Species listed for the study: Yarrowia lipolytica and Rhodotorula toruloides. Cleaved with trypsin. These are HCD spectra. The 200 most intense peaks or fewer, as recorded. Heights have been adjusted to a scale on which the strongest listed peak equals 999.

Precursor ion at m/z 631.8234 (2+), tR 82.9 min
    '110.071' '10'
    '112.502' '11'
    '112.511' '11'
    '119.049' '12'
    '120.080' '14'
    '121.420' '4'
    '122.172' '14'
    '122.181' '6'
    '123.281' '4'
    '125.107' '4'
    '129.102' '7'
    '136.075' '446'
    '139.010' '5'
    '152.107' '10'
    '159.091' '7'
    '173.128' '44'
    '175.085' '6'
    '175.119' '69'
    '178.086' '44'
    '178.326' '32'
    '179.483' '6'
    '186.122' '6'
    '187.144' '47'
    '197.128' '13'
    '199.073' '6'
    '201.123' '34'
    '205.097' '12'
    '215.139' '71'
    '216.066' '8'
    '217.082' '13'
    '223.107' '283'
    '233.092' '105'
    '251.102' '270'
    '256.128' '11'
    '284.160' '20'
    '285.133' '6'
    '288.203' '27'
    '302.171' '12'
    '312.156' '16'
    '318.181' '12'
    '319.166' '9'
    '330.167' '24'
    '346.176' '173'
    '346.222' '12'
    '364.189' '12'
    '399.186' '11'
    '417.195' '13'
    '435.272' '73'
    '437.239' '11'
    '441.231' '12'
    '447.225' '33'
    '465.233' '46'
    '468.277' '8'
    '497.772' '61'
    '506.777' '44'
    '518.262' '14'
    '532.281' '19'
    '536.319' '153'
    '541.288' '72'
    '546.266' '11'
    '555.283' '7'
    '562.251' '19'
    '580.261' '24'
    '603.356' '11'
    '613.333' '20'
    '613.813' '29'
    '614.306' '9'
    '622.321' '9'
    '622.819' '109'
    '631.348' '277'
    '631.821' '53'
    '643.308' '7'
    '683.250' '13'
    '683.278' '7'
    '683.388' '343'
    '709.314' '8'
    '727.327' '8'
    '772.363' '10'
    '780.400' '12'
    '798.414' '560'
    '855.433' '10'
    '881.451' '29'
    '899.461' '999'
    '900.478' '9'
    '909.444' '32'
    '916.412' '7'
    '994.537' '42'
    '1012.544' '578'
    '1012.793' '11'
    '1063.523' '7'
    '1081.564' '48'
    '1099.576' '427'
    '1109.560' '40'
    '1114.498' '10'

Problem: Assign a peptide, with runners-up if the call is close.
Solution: YSLTDFTFIR
Estimated probability: 99%

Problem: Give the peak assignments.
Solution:
mz,ion
175.12,y1 +R
288.20,y2 +I
435.27,y3 +F
536.32,y4 +T
683.39,y5 +F
798.41,y6 +D
899.46,y7 +T
1012.54,y8 +L
506.78,y8^2+
1099.58,y9 +S
251.10,b2 +YS
364.19,b3 +L
465.23,b4 +T
580.26,b5 +D
727.33,b6 +F
780.40,y6-H2O
881.45,y7-H2O
441.23,y7-H2O^2+
994.54,y8-H2O
497.77,y8-H2O^2+
1081.56,y9-H2O
541.29,y9-H2O^2+
233.09,b2-H2O
346.18,b3-H2O
447.23,b4-H2O
562.25,b5-H2O
709.31,b6-H2O
223.11,a2
437.24,a4
622.82,prec-H2O^2+
631.82,prec^2+
173.13,int SL-CO
187.14,int LT-CO
197.13,int LT-H2O
199.07,int TD-H2O
201.12,int SL
215.14,int LT
217.08,int TD
284.16,int SLT-H2O
302.17,int SLT
312.16,int LTD-H2O
330.17,int LTD
417.20,int SLTD
120.08,Imm-F
136.08,Imm-Y